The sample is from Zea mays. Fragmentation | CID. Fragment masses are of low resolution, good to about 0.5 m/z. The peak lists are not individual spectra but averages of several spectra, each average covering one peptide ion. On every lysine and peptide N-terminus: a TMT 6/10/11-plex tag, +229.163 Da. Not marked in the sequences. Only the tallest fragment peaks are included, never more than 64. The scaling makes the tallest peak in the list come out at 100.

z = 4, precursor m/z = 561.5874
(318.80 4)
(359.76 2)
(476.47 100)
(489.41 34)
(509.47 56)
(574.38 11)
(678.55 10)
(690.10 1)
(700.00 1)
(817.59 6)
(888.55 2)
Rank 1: TVPHLADAIHAAVTQLK
Match confidence: high
Alternatives: n/a
Mods: only the fixed ones; Molecular formula: C96[13C]8H173N25[15N]2O27; Monoisotopic mass: 2242.3203 Da; Residues the ladder does not order: T1-I9, H10-A11, T14-Q15, L16-K17
Assigned peaks: 476.47 -> b12+++ | 489.41 -> y2+ | 574.38 -> b9++ | 678.55 -> b11++ | 817.59 -> y5+ | 359.76 -> y4++ | 888.55 -> y6+